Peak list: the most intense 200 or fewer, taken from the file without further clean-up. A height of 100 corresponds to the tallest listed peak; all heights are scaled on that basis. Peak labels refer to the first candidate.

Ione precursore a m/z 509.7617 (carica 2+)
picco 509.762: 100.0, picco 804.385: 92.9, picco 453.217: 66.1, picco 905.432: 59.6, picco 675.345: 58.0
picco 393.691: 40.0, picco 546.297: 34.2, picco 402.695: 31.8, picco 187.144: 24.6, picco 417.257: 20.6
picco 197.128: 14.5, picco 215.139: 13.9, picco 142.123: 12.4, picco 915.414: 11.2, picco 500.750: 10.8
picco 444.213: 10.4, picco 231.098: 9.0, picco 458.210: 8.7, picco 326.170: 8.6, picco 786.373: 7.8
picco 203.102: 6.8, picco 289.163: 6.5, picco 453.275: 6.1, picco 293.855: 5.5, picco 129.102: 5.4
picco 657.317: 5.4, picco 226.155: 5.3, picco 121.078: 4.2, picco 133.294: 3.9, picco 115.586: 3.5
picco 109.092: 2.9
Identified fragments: y2 +NR 289.16; y3 +K 417.26; y4 +E 546.30; y5 +E 675.35; y6 +E 804.39; y6 2+ 402.70; y7 +T 905.43; y7 2+ 453.22; b2 +LT 215.14; y6-H2O 786.37; y6-H2O 2+ 393.69; y7-H2O 2+ 444.21; b2-H2O 197.13; b3-H2O 326.17; a2 187.14; precursor 2+ 509.76; int TE-CO 203.10; int TE 231.10
Proposed sequence: LTEEEKNR 0.99
Modifications: none; Chemical formula: C41H71N13O17; Calculated monoisotopic mass: 1017.5091 Da; Bonds covered: 6 of 7; Taxon: Bos taurus; Neutral mass: 1017.509 Da

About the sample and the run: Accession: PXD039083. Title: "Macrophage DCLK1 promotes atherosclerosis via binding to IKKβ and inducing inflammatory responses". Sample species: Homo sapiens. Experimental condition: strain: HEK293T; material: cell lysate immunoprecipitate; genotype: Flag-DCLK1 overexpression; extract: co-immunoprecipitation. Protein digestion was performed with trypsin. Instrument and fragmentation method: Q Exactive Plus, HCD.